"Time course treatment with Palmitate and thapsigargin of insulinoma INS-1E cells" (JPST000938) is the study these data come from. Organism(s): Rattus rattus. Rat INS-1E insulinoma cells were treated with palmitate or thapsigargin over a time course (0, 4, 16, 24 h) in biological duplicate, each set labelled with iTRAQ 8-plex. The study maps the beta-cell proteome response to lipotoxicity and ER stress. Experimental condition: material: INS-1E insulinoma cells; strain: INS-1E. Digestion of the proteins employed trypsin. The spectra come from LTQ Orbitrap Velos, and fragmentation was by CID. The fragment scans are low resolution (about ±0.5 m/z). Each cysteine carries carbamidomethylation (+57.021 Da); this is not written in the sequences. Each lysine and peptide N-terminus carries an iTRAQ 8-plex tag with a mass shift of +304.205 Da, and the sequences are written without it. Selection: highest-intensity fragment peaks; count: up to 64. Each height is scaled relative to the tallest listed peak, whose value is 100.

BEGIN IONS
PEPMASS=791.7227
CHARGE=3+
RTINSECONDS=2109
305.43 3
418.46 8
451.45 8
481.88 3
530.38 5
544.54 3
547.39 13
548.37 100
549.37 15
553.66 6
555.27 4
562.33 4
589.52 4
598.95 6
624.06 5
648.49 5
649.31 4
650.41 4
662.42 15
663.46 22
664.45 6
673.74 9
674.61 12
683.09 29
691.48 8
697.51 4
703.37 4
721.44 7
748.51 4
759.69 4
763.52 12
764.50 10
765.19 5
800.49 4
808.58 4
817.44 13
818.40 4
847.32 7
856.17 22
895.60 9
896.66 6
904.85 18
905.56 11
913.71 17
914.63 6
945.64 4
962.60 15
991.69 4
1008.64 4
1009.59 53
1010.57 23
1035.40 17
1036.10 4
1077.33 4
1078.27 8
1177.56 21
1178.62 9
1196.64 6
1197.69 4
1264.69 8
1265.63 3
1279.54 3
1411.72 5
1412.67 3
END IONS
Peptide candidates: {"LETCSNPASM[+15.9949]GNQDPK": "very high, 99%"}
Molecular formula: C83[13C]14H161N27[15N]2O35S2
Precursor mass error: -4.2 ppm
Bonds covered: 13 of 15
Source protein: Zinc finger protein 37 (Zfp37, O88553)
Position in protein: 29-44
Fragment ions:
  418.46 b1
  451.45 y1
  481.88 y6++
  547.39 b2
  548.37 y2
  549.37 y2 iso1
  589.52 b8++
  598.95 y8++
  648.49 b3
  663.46 y3
  664.45 y3 iso1
  683.09 y10++
  697.51 b10-H2O++
  808.58 b4
  856.17 b13++
  895.60 b5
  896.66 b5 iso1
  905.56 y5
  913.71 b14++
  945.64 y6-NH3
  962.60 y6
  1009.59 b6
  1010.57 b6 iso1
  1177.56 b8
  1178.62 b8 iso1
  1196.64 y8
  1197.69 y8 iso1
  1264.69 b9
  1265.63 b9 iso1
  1411.72 b10
  1412.67 b10 iso1